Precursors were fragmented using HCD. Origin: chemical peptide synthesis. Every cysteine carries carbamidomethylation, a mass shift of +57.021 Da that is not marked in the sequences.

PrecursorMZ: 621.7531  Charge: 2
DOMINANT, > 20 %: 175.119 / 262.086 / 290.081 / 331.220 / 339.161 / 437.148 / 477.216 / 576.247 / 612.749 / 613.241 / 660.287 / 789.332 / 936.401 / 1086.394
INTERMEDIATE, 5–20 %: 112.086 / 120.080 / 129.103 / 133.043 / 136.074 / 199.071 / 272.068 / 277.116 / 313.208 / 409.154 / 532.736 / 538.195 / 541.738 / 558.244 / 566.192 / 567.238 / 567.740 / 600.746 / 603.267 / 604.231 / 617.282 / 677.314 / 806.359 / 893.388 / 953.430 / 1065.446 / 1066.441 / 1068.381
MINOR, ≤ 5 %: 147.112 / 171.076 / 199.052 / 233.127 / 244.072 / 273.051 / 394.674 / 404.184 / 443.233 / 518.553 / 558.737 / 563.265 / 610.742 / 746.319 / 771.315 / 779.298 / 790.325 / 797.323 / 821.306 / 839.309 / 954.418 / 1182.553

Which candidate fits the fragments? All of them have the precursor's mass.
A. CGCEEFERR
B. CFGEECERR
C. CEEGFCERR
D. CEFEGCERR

D, peptide CEFEGCERR.

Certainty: 99%
Assignments:
y1	175.119
y2	331.220
y5	677.314
y5 2+	339.161
y6	806.359
y7	953.430
y7 2+	477.216
y8 2+	541.738
b2	290.081
b3	437.148
b4	566.192
b8	1068.381
y2-H2O	313.208
y3-NH3	443.233
y4-NH3	603.267
y5-NH3	660.287
y6-NH3	789.332
y6-H2O 2+	394.674
y7-NH3	936.401
y8-NH3	1065.446
y8-H2O 2+	532.736
b2-H2O	272.068
a1	133.043
a2	262.086
a3	409.154
a4	538.195
precursor-H2O 2+	612.749
precursor-NH3 2+	613.241
int(EF)	277.116
imm. R-NH3	112.086
imm. F	120.080
y8-NH3 isotope	1066.441